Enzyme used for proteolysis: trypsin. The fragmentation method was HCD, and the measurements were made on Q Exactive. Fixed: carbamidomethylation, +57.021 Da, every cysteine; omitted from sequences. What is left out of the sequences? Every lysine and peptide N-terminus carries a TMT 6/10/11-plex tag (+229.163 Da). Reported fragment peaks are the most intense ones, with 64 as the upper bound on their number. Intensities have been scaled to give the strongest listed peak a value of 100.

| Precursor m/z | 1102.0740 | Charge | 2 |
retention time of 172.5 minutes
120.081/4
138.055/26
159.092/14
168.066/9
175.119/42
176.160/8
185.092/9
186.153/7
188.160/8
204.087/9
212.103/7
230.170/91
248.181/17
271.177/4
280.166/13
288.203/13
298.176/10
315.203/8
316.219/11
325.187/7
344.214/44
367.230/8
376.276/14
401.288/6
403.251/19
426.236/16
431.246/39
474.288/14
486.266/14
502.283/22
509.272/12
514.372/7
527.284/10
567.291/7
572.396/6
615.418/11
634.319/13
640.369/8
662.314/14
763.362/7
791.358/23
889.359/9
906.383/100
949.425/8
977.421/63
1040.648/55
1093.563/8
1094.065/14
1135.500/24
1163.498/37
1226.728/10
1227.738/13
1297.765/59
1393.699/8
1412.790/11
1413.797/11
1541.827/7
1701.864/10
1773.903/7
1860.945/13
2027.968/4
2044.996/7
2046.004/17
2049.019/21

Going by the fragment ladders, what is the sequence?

Precursor: m/z 1102.0740; charge: 2+; neutral mass: 2202.133 Da.

Here is the y series, read from the C-terminus and starting from water plus a proton (19.018):
y1 175.119: +156.101 = R
y2 288.203: +113.084 = L/I
y3 401.288: +113.085 = L/I
y4 514.372: +113.084 = L/I
y5 615.418: +101.046 = T
y? 1040.648: +425.230 = an unread stretch
y? 1226.728: +186.080 = W
y? 1297.765: +71.037 = A
y? 1412.790: +115.025 = D
y? 1541.827: +129.037 = E
y? 1701.864: +160.037 = C(+57.02)
Delta (MH+ - last y): 501.28 = an unread stretch

b ions in order from the N-terminus, measured from a proton (1.007):
b1 344.214: +343.207 = N with the terminal +229.16
b2 431.246: +87.032 = S
b3 502.283: +71.037 = A
b4 662.314: +160.031 = C(+57.02)
b5 791.358: +129.044 = E
b6 906.383: +115.025 = D
b7 977.421: +71.038 = A
b8 1163.498: +186.077 = W

Sequence with mass gaps: NSACEDAW(425.230 Da)TLLLR. L is written for L/I.

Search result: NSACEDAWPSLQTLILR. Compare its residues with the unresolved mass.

- PSLQ: calculated 425.227, observed 425.230
Calculated mass 2202.131 Da; observed 2202.133 Da.

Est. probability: 99%
What each peak is: 906.38 b6, 230.17 cleaved tag, 977.42 b7, 1297.77 y11, 1040.65 y9, 344.21 b1, 175.12 y1, 431.25 b2, 1163.50 b8, 1135.50 a8, 791.36 b5, 502.28 b3, 403.25 a2, 426.24 int. PSLQ, 474.29 a3, 1094.07 prec-NH3²⁺ iso1, 662.31 b4, 159.09 imm(W), 634.32 a4, 1227.74 y10 iso1, 288.20 y2, 280.17 int. PSL-H2O, 316.22 a1, 1413.80 y12 iso1, 615.42 y5, 1412.79 y12, 1226.73 y10, 527.28 int. PSLQT, 298.18 int. PSL, 1701.86 y14, 185.09 int. PS, 889.36 b6-NH3, 640.37 int. PSLQTL, 1093.56 prec-NH3²⁺, 949.43 a7, 514.37 y4, 1541.83 y13, 763.36 a5, 401.29 y3, 271.18 y2-NH3